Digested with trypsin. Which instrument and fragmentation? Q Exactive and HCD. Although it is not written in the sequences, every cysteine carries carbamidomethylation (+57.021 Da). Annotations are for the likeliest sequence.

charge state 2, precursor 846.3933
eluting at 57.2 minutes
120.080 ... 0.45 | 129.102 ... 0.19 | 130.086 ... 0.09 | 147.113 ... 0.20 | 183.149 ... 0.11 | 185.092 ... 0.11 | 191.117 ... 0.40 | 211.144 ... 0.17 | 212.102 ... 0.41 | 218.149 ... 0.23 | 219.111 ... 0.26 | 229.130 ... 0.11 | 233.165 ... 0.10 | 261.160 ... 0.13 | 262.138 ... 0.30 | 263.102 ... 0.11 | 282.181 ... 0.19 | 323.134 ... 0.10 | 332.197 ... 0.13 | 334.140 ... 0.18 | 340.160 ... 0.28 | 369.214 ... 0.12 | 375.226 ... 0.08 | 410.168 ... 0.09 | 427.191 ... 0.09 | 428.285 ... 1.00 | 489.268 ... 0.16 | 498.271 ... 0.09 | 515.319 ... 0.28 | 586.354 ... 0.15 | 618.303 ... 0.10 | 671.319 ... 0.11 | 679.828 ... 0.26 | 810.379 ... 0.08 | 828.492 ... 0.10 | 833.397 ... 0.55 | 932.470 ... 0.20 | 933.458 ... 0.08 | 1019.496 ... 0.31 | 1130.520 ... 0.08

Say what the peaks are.
147.113 is y1 +K; 262.138 is y2 +D; 375.226 is y3 +I; 489.268 is y4 +N; 618.303 is y5 +E; 833.397 is y7 +SQ; 932.470 is y8 +V; 1019.496 is y9 +S; 679.828 is y12(2+) +PNQ; 219.111 is b2 +AF; 334.140 is b3 +D; 129.102 is y1-H2O; 130.086 is y1-NH3; 1130.520 is y10-NH3; 671.319 is y12-NH3(2+); 191.117 is a2; 212.102 is int(PN); 263.102 is int(FD); 340.160 is int(PNQ); 427.191 is int(PNQS); 120.080 is F immonium

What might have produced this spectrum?
AFDPNQSVSQENIDK (99%)

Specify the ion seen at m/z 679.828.
mz=679.828; ion=y12(2+); description=the last 12 residues (PNQSVSQENIDK), charge 2+